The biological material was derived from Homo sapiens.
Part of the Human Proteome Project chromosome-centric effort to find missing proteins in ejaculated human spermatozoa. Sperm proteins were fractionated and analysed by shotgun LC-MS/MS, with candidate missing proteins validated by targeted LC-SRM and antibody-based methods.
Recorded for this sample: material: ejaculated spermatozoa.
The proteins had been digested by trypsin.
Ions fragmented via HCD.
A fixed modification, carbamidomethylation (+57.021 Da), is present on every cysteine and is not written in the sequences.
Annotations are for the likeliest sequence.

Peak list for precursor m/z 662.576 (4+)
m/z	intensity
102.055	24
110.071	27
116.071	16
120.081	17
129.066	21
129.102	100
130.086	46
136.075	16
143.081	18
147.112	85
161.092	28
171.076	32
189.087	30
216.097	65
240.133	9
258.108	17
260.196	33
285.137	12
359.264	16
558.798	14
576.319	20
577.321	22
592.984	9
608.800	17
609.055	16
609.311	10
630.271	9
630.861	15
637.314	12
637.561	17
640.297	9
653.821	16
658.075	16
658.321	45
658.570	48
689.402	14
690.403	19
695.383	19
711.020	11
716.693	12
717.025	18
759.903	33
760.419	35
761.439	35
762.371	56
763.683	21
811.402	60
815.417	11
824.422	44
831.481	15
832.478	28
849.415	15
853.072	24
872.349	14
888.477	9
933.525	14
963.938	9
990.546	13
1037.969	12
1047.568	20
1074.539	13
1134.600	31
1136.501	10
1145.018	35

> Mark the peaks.
mz,ion
147.112,y1 +K
260.196,y2 +L
359.264,y3 +V
630.861,y11^2
695.383,y12^2 +E
759.903,y13^2 +E
824.422,y14^2 +E
888.477,y15^2 +K
1074.539,y18^2 +ENE
716.693,y18^3
762.371,y19^3 +H
811.402,y20^3 +F
608.800,y20^4
849.415,y21^3 +N
637.314,y21^4
216.097,b2 +TN
872.349,b7
1145.018,b19^2
763.683,b19^3
129.102,y1-H2O
130.086,y1-NH3
815.417,y14-H2O^2
1136.501,b19-NH3^2
658.075,parent-H2O^4
658.321,parent-NH3^4
161.092,internal-TS-CO
171.076,internal-TS-H2O
189.087,internal-TS
102.055,immonium E
110.071,immonium H
120.081,immonium F
609.055,y20^4 iso1
609.311,y20^4 iso2
637.561,y21^4 iso1
658.570,parent-NH3^4 iso1
717.025,y18^3 iso1

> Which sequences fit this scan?
* TNFHENEKEEESVRETSLEVLK 99%